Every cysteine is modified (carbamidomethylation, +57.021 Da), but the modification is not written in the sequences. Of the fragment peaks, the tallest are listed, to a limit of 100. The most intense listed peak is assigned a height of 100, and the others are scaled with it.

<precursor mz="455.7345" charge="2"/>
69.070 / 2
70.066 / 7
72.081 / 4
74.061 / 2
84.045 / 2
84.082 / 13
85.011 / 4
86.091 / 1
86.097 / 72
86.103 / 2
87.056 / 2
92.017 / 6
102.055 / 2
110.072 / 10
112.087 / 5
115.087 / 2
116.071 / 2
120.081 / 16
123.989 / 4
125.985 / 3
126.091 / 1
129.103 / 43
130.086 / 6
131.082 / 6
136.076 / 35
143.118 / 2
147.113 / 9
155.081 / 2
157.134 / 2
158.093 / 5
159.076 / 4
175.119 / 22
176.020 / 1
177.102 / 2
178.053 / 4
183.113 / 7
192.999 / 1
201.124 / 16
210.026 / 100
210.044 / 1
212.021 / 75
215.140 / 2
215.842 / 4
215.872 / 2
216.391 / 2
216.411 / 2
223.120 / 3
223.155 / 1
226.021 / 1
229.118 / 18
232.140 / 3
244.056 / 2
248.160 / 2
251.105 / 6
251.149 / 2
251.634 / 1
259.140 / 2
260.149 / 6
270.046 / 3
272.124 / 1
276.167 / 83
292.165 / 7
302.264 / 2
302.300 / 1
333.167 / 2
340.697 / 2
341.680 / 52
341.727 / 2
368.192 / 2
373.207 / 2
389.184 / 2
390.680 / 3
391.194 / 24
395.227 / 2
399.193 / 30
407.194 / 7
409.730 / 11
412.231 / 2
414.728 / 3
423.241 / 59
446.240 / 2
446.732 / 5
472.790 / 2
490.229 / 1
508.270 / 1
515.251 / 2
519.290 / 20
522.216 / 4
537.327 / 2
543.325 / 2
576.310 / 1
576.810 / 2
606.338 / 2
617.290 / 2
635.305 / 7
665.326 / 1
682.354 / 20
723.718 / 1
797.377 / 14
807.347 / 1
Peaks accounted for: 175.119 [y1 +R]; 276.167 [y2 +T]; 391.194 [y3 +D]; 519.290 [y4 +K]; 260.149 [y4^2+]; 682.354 [y5 +Y]; 341.680 [y5^2+]; 797.377 [y6 +D]; 399.193 [y6^2+]; 229.118 [b2 +ID]; 635.305 [b5 +YKD]; 158.093 [y1-NH3]; 259.140 [y2-NH3]; 665.326 [y5-NH3]; 333.167 [y5-NH3^2+]; 390.680 [y6-NH3^2+]; 251.634 [b4-H2O^2+]; 617.290 [b5-H2O]; 201.124 [a2]; 446.732 [parent-H2O^2+]; 292.165 [internal YK]; 407.194 [internal DYK]; 522.216 [internal DYKD]; 74.061 [imm T]; 84.082 [imm K-NH3]; 86.097 [imm L/I]; 112.087 [imm R-NH3]; 136.076 [imm Y]
Matches:
  IDYKDTR	almost certain, 99%
Modifications: none
Calculated mass: 909.4556 Da
Intensity explained: 50%

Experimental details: Proteins were proteolysed with trypsin. Spectra from Q Exactive HF-X, fragmentation method HCD.